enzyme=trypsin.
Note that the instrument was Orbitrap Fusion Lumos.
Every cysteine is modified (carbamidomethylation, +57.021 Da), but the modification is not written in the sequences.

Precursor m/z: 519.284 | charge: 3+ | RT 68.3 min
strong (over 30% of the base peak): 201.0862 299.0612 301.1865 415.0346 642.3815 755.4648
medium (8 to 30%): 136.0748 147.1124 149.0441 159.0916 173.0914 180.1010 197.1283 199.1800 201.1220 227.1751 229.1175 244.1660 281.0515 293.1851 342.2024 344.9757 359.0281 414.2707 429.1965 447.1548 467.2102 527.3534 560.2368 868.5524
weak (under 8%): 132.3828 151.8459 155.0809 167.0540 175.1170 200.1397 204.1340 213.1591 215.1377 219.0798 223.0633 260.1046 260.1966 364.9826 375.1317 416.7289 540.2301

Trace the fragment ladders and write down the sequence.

Precursor m/z 519.284, charge 3+, neutral mass 1554.830 Da.

y series from the C-terminal end, starting value H2O + H+ (19.018):
y1 147.1124: +128.0946 = K
y2 244.1660: +97.0536 = P
y3 301.1865: +57.0205 = G
y4 414.2707: +113.0842 = L/I
y5 527.3534: +113.0827 = L/I
y6 642.3815: +115.0281 = D
y7 755.4648: +113.0833 = L/I
y8 868.5524: +113.0876 = L/I
Taking the last y ion from MH+ leaves 687.29 = an unresolved gap

Beginning at a proton (1.007), read the b ions from the N-terminus:
b2 201.0862: +200.0789 = a gap, perhaps A + E
b4 429.1965: +228.1103 = a gap, perhaps D + L/I, or E + V, or M + P
b5 560.2368: +131.0403 = M

Joining the ladders at b 560.2368 and y 868.5524: 128.06 = Q

These singly charged ions give only part of the sequence: [200.0789 Da][228.1103 Da]MQLLDLLGPK. L = Leu or Ile.

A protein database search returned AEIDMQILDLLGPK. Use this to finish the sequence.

200.0789: AE, 200.080 by calculation
228.1103: ID, 228.111 by calculation
Whole peptide: calculated 1554.833 Da, measured 1554.830.

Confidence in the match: confident, 99%
Fragment matches:
- 147.1124: y1
- 155.0809: int(GP)
- 173.0914: a2
- 199.1800: int(IL-CO)
- 201.0862: b2
- 201.1220: int(ID-CO)
- 227.1751: int(IL)
- 229.1175: int(ID)
- 244.1660: y2
- 260.1046: int(MQ)
- 301.1865: y3
- 342.2024: int(ILD)
- 375.1317: int(DMQ)
- 414.2707: y4
- 429.1965: b4
- 527.3534: y5
- 560.2368: b5
- 642.3815: y6
- 755.4648: y7
- 868.5524: y8